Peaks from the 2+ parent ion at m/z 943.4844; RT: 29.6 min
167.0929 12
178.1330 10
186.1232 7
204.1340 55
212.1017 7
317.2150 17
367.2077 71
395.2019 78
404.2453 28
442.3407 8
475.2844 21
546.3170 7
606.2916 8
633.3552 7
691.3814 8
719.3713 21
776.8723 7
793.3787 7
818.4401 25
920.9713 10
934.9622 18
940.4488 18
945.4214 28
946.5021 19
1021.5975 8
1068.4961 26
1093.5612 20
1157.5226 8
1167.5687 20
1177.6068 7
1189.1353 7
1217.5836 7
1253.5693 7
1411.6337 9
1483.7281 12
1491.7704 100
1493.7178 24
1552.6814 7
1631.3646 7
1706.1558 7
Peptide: LSGHPNIVQFC[Carbamidomethyl]SAASIGK - 99%
Protein: Cyclin-G-associated kinase (GAK, O14976) | Position in protein: 92-109 | Organism: Homo sapiens | Precursor neutral mass: 1884.954 Da
Annotated peaks:
204.1340 y2
317.2150 y3
404.2453 y4
475.2844 y5
546.3170 y6
633.3552 y7
793.3787 y8
940.4488 y9
1068.4961 y10
1167.5687 y11
1491.7704 y14
395.2019 b4
606.2916 b6
719.3713 b7
818.4401 b8
946.5021 b9
1093.5612 b10
186.1232 y2-H2O
1552.6814 b15-NH3
776.8723 b15-NH3²⁺
367.2077 a4
691.3814 a7
934.9622 p-NH3²⁺
212.1017 internal PN

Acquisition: Species sampled: Homo sapiens. Sample details: run type: fraction series; strain: Hep3B; material: cells; health: hepatocellular carcinoma; method: Q Exactive, data-dependent LC-MS/MS; fraction: fraction 14. Precursors were fragmented using HCD.